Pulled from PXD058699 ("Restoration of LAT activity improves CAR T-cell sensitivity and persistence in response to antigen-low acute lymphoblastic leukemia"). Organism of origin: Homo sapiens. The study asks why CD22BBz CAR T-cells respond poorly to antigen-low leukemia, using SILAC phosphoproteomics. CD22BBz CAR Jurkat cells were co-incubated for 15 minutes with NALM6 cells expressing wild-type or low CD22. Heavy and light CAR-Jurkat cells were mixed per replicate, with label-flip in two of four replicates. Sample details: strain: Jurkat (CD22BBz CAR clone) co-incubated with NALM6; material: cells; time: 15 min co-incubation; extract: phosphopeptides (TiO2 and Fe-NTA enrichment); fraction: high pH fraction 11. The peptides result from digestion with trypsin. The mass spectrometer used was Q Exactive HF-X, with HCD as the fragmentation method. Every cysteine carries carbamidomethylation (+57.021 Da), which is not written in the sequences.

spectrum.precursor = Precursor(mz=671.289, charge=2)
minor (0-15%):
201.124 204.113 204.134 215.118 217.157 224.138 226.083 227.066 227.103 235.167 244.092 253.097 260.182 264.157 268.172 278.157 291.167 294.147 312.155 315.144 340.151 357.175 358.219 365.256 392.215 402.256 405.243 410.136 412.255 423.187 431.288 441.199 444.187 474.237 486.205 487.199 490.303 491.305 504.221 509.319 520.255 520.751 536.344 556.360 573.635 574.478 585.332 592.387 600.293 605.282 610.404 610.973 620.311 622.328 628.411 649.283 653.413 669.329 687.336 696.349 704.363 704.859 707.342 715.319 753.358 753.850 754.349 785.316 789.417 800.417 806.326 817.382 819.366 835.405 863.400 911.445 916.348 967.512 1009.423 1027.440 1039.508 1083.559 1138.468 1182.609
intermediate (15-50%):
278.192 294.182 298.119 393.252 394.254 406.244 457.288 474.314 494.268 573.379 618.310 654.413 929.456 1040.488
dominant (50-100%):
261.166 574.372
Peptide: WQELS[Phospho]PETSGK
Confidence in the match: high
Formula: C55H85N14O23P | Calculated monoisotopic mass: 1340.5650 Da | Matched intensity: 16% | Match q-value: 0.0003 | Taxon: Homo sapiens | Order not fixed by the main ion series: W1-Q2, P6-E7, G10-K11
Identified fragments:
618.310 y6
298.119 b2-NH3
929.456 y9-H3PO4
1040.488 b9-H3PO4
800.417 y8-H3PO4
687.336 y7-H3PO4
315.144 b2
504.221 y5-NH3
1009.423 y9-H2O
392.215 y4
1138.468 b9
291.167 y3
444.187 b3
785.316 y7
204.134 y2
1027.440 y9
600.293 y6-H2O